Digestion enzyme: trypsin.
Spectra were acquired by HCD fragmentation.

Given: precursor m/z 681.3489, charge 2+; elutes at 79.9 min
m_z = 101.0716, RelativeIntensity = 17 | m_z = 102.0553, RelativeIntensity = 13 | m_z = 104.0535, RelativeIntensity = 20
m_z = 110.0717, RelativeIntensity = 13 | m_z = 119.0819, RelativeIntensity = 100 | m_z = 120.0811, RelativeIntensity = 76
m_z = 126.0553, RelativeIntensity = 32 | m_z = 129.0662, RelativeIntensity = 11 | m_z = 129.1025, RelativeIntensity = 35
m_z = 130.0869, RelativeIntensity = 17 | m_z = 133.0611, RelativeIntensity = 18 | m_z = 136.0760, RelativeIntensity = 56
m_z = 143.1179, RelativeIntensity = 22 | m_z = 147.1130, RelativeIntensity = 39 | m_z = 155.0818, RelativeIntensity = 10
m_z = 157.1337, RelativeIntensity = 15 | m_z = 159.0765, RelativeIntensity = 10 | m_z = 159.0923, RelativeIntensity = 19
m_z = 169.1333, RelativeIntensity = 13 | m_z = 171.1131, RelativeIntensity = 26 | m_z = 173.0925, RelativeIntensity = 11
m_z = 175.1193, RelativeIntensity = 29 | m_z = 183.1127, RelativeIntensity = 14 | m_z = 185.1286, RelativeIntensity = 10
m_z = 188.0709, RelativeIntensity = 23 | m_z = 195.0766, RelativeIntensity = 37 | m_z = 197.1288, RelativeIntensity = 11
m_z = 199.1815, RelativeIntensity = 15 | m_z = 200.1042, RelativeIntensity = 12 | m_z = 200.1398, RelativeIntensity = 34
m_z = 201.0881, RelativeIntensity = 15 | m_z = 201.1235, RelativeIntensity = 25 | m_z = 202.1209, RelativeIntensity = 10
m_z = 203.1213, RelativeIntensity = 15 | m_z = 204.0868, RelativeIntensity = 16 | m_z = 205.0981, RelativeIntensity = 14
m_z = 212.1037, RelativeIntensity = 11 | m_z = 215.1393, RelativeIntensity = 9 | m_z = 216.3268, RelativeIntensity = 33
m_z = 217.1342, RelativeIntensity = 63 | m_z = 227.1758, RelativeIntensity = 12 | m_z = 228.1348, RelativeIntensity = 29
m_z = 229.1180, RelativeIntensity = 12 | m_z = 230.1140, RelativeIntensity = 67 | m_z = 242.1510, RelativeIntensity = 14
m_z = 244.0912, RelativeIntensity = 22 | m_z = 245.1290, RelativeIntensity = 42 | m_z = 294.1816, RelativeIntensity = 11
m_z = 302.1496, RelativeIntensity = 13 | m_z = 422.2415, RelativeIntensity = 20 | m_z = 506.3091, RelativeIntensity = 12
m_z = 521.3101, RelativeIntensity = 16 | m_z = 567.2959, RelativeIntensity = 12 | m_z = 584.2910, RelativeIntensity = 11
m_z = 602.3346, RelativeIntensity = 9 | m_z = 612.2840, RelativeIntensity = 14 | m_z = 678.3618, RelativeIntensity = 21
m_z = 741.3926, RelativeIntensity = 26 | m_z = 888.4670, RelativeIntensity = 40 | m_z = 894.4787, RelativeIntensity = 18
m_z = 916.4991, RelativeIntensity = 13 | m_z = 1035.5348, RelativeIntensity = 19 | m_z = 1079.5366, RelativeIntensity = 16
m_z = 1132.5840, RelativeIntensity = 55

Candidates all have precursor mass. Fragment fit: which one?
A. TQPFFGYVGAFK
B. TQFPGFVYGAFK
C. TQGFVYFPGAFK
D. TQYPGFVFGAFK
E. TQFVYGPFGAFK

A. Match counts for b and y ions: 9 for A, 6 for B, 5 for C, 5 for D and 5 for E.

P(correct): 99%
Fragment ions:
m/z 120.0811: immonium F
m/z 230.1140: b2
m/z 136.0760: immonium Y
m/z 1132.5840: y10
m/z 888.4670: y8
m/z 147.1130: y1
m/z 129.1025: y1-H2O
m/z 228.1348: internal-VGA
m/z 741.3926: y7
m/z 422.2415: y4
m/z 1035.5348: y9
m/z 130.0869: y1-NH3
m/z 101.0716: immonium Q
m/z 521.3101: y5
m/z 612.2840: internal-PFFGY
m/z 212.1037: b2-H2O
m/z 294.1816: y2
m/z 202.1209: a2